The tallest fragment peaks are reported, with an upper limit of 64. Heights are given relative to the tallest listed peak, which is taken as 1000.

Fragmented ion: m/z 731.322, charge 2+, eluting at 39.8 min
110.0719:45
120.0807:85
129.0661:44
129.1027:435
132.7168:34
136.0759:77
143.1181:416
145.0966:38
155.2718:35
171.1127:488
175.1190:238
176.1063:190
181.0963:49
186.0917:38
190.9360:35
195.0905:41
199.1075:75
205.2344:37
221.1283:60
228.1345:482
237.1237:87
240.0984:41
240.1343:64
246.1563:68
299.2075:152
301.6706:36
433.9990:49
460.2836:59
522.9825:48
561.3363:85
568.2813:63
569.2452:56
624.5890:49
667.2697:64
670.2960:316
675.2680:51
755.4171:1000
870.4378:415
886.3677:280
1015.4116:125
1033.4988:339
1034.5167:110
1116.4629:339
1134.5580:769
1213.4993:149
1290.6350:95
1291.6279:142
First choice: FTPTETDTYAC[+57.0215]R
How sure: very high, 99%
PTMs: carbamidomethylation on C11
Molecular formula: C62H92N16O23S
Intensity explained: 22%
Bond coverage: 7 of 11
Protein match: Beta-2-microglobulin (B2m, P01887)
Organism: Mus musculus
Neutral mass: 1460.629 Da
Order taken from the database: F1-T2, T6-D7, Y9-C11
Annotated peaks:
Imm-F 120.0807
Imm-Y 136.0759
y1 175.1190
a2 221.1283
y4 569.2452
y5 670.2960
y7 886.3677
y8 1015.4116
y9 1116.4629
y10 1213.4993

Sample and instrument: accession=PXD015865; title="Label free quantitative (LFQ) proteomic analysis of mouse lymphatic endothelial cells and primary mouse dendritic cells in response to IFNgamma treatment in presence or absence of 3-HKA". The sample analysed here came from Mus musculus. Cell lysates separated by 1D SDS-PAGE, 8 gel bands per lane, in-gel reduction, alkylation and trypsin/Lys-C/GluC digestion, C18 desalting; nanoLC 120 min gradient, Q Exactive HF, DDA, positive mode. Recorded for this sample: extract: total cell lysate, 1D gel bands. The digest was prepared with trypsin.